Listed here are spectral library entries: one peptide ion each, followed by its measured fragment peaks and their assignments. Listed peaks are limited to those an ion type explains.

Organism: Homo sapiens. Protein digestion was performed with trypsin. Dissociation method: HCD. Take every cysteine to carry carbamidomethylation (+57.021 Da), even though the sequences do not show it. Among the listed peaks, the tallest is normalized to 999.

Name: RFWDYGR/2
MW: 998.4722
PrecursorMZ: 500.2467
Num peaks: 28
112.09 61 imm R-NH3
120.08 30 imm F
136.08 126 imm Y
157.11 83 y1-H2O
158.09 111 y1-NH3
159.09 26 imm W
175.12 200 y1
215.12 83 y2-NH3
232.14 26 y2
276.18 16 a2
287.15 48 b2-NH3
304.18 27 b2
378.18 65 y3-NH3
395.21 999 y3
473.24 19 b3-NH3
490.26 45 b3
491.73 352 precursor-NH3(2+)
493.21 18 y4-NH3
510.24 38 y4
588.26 203 b4-NH3
605.29 856 b4
696.32 97 y5
751.33 15 b5-NH3
768.35 61 b5
797.38 23 a6
808.35 20 b6-NH3
825.37 99 b6
843.38 197 y6
Conf.: very strong

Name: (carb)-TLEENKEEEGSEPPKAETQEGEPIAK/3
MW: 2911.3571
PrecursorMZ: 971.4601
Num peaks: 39
129.10 422 y1-H2O
130.09 79 y1-NH3
145.06 78 b1
147.11 174 y1
183.15 208 int PI-CO
200.14 125 y2-H2O
211.14 160 int PI
215.14 146 int LE-CO
218.15 595 y2
226.15 175 int PK
240.13 499 b2-H2O
241.08 83 int EE-H2O
243.13 104 int LE
258.14 78 b2
259.09 132 int EE
282.18 151 int PIA
323.21 352 int PPK
387.19 207 b3
428.29 872 y4
516.23 79 b4
523.29 71 int PPKAE
614.35 165 y6
699.37 106 y13(2+)
699.87 122 y13(2+)+i
743.39 77 y7
747.89 999 y14(2+)
870.39 69 b7-NH3
887.41 65 b7
1013.48 89 y19(2+)
1016.46 69 b8
1078.01 111 y20(2+)
1101.54 156 y10
1172.58 251 y11
1300.68 70 y12
1328.12 69 y24(2+)
1397.73 256 y13
1401.57 105 b12-NH3
1418.59 80 b12
1494.78 257 y14
Conf.: very strong

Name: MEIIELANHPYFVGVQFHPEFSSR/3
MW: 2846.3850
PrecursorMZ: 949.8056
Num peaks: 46
110.07 142 imm H
120.08 49 imm F
175.12 55 y1
199.18 55 int II-CO
215.14 52 int EI-CO
227.10 45 int PE
227.18 38 int II
233.10 217 a2
233.13 91 int PY-CO
235.12 63 int HP
243.08 34 b2-H2O
243.14 110 int EI
252.11 43 int NH
261.09 589 b2
261.12 96 int PY
323.15 27 int ANH
338.21 26 int EII-H2O
349.19 39 y3
356.22 64 int EII
374.18 307 b3
408.19 84 int PYF
436.23 26 int LANH
459.26 27 a4
487.26 36 b4
496.25 262 y4
507.26 26 int PYFV
564.28 31 int PYFVG
616.31 45 b5
625.30 48 y5
663.35 25 int PYFVGV
704.34 56 y6-H2O
705.33 61 y6-NH3
722.35 999 y6
841.40 35 y7-H2O
859.41 230 y7
898.95 38 y15(2+)
958.47 30 y16-H2O(2+)
1006.48 200 y8
1051.53 44 b9
1117.52 54 y9-NH3
1134.54 117 y9
1233.61 25 y10
1290.63 154 y11
1389.70 54 y12
1536.77 58 y13
1796.88 63 y15
Conf.: very strong

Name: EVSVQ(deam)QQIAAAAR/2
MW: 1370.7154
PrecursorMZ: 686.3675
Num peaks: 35
158.09 50 y1-NH3
159.11 321 int VS-CO
169.10 48 int VS-H2O
175.12 270 y1
187.11 195 int VS
201.12 569 a2
211.11 250 b2-H2O
229.12 194 b2
246.16 180 y2
257.13 76 int QQ
258.11 93 int Q(deam)Q
298.14 427 b3-H2O
300.17 40 y3-NH3
316.15 186 b3
317.19 275 y3
357.18 42 int VQ(deam)Q
370.21 32 int QQI
371.20 37 y4-NH3
386.17 39 int Q(deam)QQ
388.23 453 y4
397.21 171 b4-H2O
442.24 36 y5-NH3
444.21 39 int SVQ(deam)Q
459.27 938 y5
526.25 69 b5-H2O
572.35 572 y6
683.39 100 y7-NH3
700.41 619 y7
782.37 39 b7-H2O
811.45 172 y8-NH3
828.47 646 y8
940.50 110 y9-NH3
957.51 999 y9
1056.58 167 y10
1143.62 415 y11
Conf.: very strong